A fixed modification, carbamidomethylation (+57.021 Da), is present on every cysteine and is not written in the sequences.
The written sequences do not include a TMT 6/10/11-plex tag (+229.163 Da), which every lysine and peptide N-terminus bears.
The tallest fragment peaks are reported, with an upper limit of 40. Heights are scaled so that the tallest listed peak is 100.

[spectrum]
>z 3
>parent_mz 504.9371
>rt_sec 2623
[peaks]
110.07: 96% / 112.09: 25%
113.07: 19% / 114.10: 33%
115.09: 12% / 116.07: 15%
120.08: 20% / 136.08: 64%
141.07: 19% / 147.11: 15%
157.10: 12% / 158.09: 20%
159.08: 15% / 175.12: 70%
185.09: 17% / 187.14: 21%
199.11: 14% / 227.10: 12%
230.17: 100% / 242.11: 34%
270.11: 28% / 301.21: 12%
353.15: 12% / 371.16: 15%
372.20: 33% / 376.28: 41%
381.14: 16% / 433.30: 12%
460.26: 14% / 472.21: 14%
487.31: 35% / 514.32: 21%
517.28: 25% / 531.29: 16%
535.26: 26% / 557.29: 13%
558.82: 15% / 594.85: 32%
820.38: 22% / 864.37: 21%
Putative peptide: ASQ[Deamidated]LGSAHEVQR (prob. 25%); else anything else (prob. 75%)
Annotated peaks:
110.07,imm. H
112.09,imm. R-NH3
158.09,y1-NH3
175.12,y1
230.17,tag ion
301.21,b1
517.28,b3
531.29,y4

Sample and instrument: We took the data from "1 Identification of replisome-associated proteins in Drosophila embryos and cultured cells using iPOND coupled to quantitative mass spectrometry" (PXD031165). The material is from Drosophila melanogaster. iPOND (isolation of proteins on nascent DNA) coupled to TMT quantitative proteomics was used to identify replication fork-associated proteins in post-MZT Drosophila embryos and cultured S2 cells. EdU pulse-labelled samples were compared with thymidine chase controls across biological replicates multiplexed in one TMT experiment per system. Conditions of this sample: extract: iPOND streptavidin pull-down of EdU-labelled nascent chromatin; multiplexed conditions: EdU pulse and thymidine chase replicates. Protein digestion was performed with trypsin. The technique used to fragment the peptides was HCD.